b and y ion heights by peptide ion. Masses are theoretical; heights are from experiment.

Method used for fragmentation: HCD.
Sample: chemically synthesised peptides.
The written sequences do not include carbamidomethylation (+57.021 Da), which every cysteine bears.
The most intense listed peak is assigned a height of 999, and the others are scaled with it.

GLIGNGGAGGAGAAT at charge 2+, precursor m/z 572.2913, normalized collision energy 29
120.066	999	y(1)+
171.113	273	b(2)+
191.103	404	y(2)+
262.140	40	y(3)+
284.197	120	b(3)+
341.218	41	b(4)+
512.283	34	b(6)+
640.341	53	b(8)+
697.363	65	b(9)+
754.384	69	b(10)+
882.443	255	b(12)+
953.480	182	b(13)+
1024.517	64	b(14)+

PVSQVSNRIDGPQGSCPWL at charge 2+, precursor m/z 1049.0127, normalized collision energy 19
197.128	34	b(2)+
318.181	40	y(2)+
412.219	77	b(4)+
415.234	999	y(3)+
511.287	130	b(5)+
575.265	253	y(4)+
598.320	35	b(6)+
662.297	25	y(5)+
712.362	24	b(7)+
719.318	157	y(6)+
841.899	157	b(16)++
868.464	78	b(8)+
890.426	39	b(17)++
907.436	36	y(16)++
944.429	126	y(8)+
950.952	119	y(17)++
981.548	218	b(9)+
983.465	366	b(18)++
1001.451	408	y(9)+
1096.575	458	b(10)+
1116.478	140	y(10)+
1153.596	111	b(11)+
1229.562	51	y(11)+
1378.707	167	b(13)+
1385.663	16	y(12)+
1435.729	50	b(14)+
1499.706	34	y(13)+
1522.761	159	b(15)+
1586.738	103	y(14)+
1682.792	378	b(16)+
1685.806	24	y(15)+
1900.897	22	y(17)+

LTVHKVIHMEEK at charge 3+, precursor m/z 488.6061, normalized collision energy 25
147.113	161	y(1)+
215.139	273	b(2)+
276.155	160	y(2)+
337.152	121	y(5)++
396.261	20	b(7)++
443.229	27	y(7)++
464.790	147	b(8)++
507.276	137	y(8)++
530.310	19	b(9)++
536.238	153	y(4)+
575.805	770	y(9)++
594.832	365	b(10)++
625.340	999	y(10)++
659.353	244	b(11)++
673.297	146	y(5)+
678.430	60	b(6)+
786.381	56	y(6)+
791.514	30	b(7)+
885.450	84	y(7)+
1013.545	83	y(8)+

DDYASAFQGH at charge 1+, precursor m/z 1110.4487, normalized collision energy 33
156.077	887	y(1)+
213.098	999	y(2)+
231.061	64	b(2)+
341.157	490	y(3)+
394.124	459	b(3)+
465.162	346	b(4)+
488.225	677	y(4)+
552.194	211	b(5)+
559.262	263	y(5)+
623.231	233	b(6)+
646.294	315	y(6)+
717.331	110	y(7)+
770.299	93	b(7)+
880.395	124	y(8)+
955.379	43	b(9)+

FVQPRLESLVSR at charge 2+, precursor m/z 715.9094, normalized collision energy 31
175.119	999	y(1)+
247.144	362	b(2)+
262.151	122	y(2)+
375.203	414	b(3)+
479.261	99	b(8)++
528.812	708	y(9)++
561.336	776	y(5)+
592.841	260	y(10)++
690.378	345	y(6)+
803.462	417	y(7)+
870.483	461	b(7)+
957.515	124	b(8)+
1070.599	730	b(9)+
1169.668	483	b(10)+
1256.700	561	b(11)+

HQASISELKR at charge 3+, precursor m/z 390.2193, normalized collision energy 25
152.111	6	y(2)++
175.119	272	y(1)+
208.653	385	y(3)++
212.601	101	b(4)++
266.125	356	b(2)+
269.143	12	b(5)++
273.174	47	y(4)++
303.214	366	y(2)+
312.659	114	b(6)++
316.690	658	y(5)++
337.162	145	b(3)+
373.232	110	y(6)++
377.180	3	b(7)++
416.298	679	y(3)+
416.748	122	y(7)++
424.194	999	b(4)+
433.722	3	b(8)++
452.267	382	y(8)++
516.296	193	y(9)++
537.278	249	b(5)+
545.341	498	y(4)+
624.310	80	b(6)+
632.373	974	y(5)+
745.457	52	y(6)+
753.353	98	b(7)+
832.489	71	y(7)+
866.437	13	b(8)+
903.526	13	y(8)+

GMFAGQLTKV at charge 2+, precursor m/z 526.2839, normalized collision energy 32
118.086	101	y(1)+
189.069	373	b(2)+
246.181	367	y(2)+
336.138	409	b(3)+
347.229	321	y(3)+
407.175	69	b(4)+
432.253	63	y(8)++
460.313	212	y(4)+
464.196	26	b(5)+
588.372	56	y(5)+
645.393	909	y(6)+
716.430	999	y(7)+
863.499	828	y(8)+

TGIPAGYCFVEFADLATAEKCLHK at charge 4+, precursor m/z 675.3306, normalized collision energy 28
147.113	28	y(1)+
272.160	10	b(3)+
284.172	24	y(2)+
369.213	11	b(4)+
440.250	51	b(5)+
493.758	22	y(8)++
497.272	72	b(6)+
501.926	28	y(13)+++
529.277	32	y(9)++
557.286	42	y(4)+
585.819	65	y(10)++
643.332	212	y(11)++
660.335	115	b(7)+
678.851	349	y(12)++
680.329	62	y(17)+++
685.381	35	y(5)+
734.683	19	y(18)+++
752.385	598	y(13)++
809.721	43	y(21)+++
814.424	36	y(6)+
816.906	999	y(14)++
820.366	192	b(8)+
866.440	313	y(15)++
885.461	40	y(7)+
939.975	189	y(16)++
967.434	219	b(9)+
986.509	70	y(8)+
1019.990	32	y(17)++
1057.546	40	y(9)+
1066.503	44	b(10)+
1195.545	55	b(11)+

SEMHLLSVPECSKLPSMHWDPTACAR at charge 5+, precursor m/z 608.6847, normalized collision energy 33
175.119	143	y(1)+
217.082	123	b(2)+
246.156	43	y(2)+
338.166	136	y(6)++
399.694	42	b(7)++
406.187	116	y(3)+
477.224	177	y(4)+
485.181	240	b(4)+
557.248	111	y(9)++
578.271	99	y(5)+
598.265	278	b(5)+
639.624	54	y(16)+++
675.324	999	y(6)+
682.638	52	y(17)+++
711.349	189	b(6)+
714.811	287	y(12)++
714.989	584	y(18)+++
748.012	35	y(19)+++
771.353	132	y(13)++
790.351	301	y(7)+
798.381	325	b(7)+
835.401	96	y(14)++
878.917	74	y(15)++
958.932	85	y(16)++
976.431	240	y(8)+
1071.979	36	y(18)++
1113.489	48	y(9)+
1428.615	77	y(12)+

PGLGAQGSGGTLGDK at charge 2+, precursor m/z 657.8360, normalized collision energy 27
147.113	492	y(1)+
155.081	585	b(2)+
268.166	492	b(3)+
319.161	473	y(3)+
325.187	260	b(4)+
396.224	401	b(5)+
524.283	417	b(6)+
580.799	235	y(13)++
581.304	273	b(7)+
590.314	196	y(6)+
609.310	206	y(14)++
647.336	246	y(7)+
791.389	999	y(9)+
919.448	563	y(10)+
990.485	365	y(11)+
996.511	264	b(12)+
1047.506	828	y(12)+
1168.559	294	b(14)+

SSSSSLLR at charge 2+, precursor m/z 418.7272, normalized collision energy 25
175.071	414	b(2)+
175.119	192	y(1)+
288.203	114	y(2)+
331.695	16	y(6)++
375.211	11	y(7)++
401.287	98	y(3)+
488.319	270	y(4)+
575.351	459	y(5)+
662.383	999	y(6)+
749.415	90	y(7)+

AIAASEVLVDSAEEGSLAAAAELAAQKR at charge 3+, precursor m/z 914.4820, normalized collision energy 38
175.119	553	y(1)+
185.128	327	b(2)+
256.166	926	b(3)+
303.214	157	y(2)+
327.203	244	b(4)+
431.272	114	y(3)+
502.310	273	y(4)+
543.277	174	b(6)+
573.347	336	y(5)+
642.346	259	b(7)+
686.431	333	y(6)+
815.473	318	y(7)+
886.510	555	y(8)+
886.961	83	y(18)++
944.474	176	y(19)++
957.548	779	y(9)+
1028.585	999	y(10)+
1099.622	866	y(11)+
1212.706	369	y(12)+
1299.738	196	y(13)+
1356.759	585	y(14)+
1485.802	402	y(15)+
1614.845	193	y(16)+